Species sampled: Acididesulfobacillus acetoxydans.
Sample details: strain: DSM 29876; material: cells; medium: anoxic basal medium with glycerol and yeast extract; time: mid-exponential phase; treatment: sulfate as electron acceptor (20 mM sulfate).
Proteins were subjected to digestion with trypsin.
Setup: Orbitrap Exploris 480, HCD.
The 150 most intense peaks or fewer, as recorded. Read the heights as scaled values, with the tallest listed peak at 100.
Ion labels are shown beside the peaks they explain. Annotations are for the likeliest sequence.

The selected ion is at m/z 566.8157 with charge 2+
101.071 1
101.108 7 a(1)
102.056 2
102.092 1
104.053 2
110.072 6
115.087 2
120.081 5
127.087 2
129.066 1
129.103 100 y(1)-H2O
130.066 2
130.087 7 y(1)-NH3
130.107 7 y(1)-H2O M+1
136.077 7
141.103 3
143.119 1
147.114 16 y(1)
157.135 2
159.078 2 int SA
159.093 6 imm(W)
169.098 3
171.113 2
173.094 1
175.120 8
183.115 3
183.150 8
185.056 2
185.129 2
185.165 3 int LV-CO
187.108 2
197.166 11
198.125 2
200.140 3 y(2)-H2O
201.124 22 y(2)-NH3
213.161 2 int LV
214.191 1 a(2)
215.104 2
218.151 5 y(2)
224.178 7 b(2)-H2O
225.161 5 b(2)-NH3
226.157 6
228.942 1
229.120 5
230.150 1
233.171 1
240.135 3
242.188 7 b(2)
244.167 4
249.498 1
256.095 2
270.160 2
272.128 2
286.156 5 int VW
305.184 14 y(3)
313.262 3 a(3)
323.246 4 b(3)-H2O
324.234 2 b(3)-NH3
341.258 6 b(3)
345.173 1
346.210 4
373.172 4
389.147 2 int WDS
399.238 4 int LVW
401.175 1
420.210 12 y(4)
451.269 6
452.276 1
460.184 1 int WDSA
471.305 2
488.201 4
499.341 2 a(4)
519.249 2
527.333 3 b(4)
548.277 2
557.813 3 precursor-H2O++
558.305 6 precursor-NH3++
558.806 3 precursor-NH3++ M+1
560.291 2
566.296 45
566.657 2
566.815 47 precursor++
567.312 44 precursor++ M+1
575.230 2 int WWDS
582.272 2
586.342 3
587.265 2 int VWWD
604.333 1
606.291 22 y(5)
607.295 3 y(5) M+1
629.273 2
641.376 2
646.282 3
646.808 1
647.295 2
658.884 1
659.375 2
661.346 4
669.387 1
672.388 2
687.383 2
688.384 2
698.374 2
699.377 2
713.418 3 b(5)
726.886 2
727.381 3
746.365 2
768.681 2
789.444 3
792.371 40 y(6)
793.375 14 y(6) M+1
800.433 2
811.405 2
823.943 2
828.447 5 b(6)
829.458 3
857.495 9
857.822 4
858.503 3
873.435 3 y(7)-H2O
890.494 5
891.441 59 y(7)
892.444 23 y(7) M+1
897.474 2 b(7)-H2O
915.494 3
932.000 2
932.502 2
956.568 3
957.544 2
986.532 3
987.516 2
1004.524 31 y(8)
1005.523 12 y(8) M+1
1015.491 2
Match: KLVWWDSAK
P(correct): 99%
Mods: none
Formula: C55H81N13O13
Calculated monoisotopic mass: 1131.6077 Da
Precursor error: +8.1 ppm
Matched intensity: 67%
Bond coverage: 8 of 8
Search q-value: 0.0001
Protein match: Formate dehydrogenase, nitrate-inducible, major subunit (DEACI_2866, A0A8S0VXR2)
Position in protein: 561-569
Organism: Acididesulfobacillus acetoxydans
Measured neutral mass: 1131.617 Da
Order not fixed by the main ion series: none